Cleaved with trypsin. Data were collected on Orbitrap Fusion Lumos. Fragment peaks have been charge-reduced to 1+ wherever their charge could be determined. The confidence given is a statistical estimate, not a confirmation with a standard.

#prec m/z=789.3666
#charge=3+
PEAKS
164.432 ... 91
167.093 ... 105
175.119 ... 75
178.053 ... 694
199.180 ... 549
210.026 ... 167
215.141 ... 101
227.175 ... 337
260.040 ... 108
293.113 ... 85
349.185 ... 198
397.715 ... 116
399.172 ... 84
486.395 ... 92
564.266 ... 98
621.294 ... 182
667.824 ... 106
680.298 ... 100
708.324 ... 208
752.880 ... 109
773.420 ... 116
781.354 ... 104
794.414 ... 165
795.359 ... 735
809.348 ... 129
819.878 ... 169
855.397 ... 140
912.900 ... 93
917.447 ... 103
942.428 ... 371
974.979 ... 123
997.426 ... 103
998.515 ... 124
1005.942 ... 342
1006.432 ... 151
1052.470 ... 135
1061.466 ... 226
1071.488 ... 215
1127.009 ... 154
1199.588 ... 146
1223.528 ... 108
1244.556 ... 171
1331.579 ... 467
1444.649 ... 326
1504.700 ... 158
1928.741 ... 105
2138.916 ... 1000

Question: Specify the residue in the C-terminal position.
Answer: Arginine, R.

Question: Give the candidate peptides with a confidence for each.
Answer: LLEGEDAH[Carbamidomethyl]LSSSQFSSGSQSSR
Match probability: 0.90
Lower-ranked matches: -

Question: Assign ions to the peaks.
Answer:
175.119 y1
199.180 a2
227.175 b2
349.185 y3
564.266 y5
621.294 y6
708.324 y7
795.359 y8
819.878 y15++
855.397 y16++
912.900 y17++
942.428 y9
997.426 y19-NH3++
1005.942 y19++
1052.470 y10-H2O
1061.466 y20-H2O++
1127.009 y21++
1244.556 y12
1331.579 y13
1444.649 y14